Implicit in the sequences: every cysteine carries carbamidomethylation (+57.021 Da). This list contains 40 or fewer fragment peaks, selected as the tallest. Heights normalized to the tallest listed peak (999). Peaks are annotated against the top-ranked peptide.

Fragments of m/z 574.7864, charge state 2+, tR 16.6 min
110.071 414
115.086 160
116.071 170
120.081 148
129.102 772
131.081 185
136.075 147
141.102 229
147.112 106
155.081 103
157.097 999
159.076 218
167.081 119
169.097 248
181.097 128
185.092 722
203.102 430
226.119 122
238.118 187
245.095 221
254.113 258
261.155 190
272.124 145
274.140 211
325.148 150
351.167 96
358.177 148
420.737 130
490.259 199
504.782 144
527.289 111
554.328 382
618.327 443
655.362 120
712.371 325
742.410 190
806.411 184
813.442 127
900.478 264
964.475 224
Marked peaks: 147.11: y1 | 261.16: y2 | 618.33: y5 | 806.41: y7 | 964.48: y9 | 185.09: b2 | 272.12: b3 | 129.10: y1-H2O | 554.33: y5-CH4SO | 742.41: y7-CH4SO | 813.44: y8-CH4SO | 900.48: y9-CH4SO | 167.08: b2-H2O | 254.11: b3-H2O | 325.15: b4-H2O | 157.10: a2 | 358.18: int PM(+15.99)I
Putative IDs: {"SPSASTPM(+15.99)INK": "99%"}
Formula: C47H81N13O18S
Source protein: Volume-regulated anion channel subunit LRRC8D (LRRC8D, Q7L1W4)

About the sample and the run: The sample was taken from Homo sapiens. HLA-DQ was affinity purified with anti-DQ antibody SPV-L3, and peptides were acid eluted and desalted on C18 tips. Analysis used nano-LC on a PepMap C18 15 cm column with a 45 min gradient, Q Exactive data-dependent MS/MS, and MaxQuant label-free quantification. The sample: strain: EBV-transformed B-lymphoblastoid cell line; material: cells; medium: RPMI with 10% fetal calf serum; extract: HLA-DQ bound peptides, anti-DQ affinity purification and acid elution; method: nano-LC C18, Q Exactive data-dependent acquisition, positive mode. Fragmentation was done with HCD.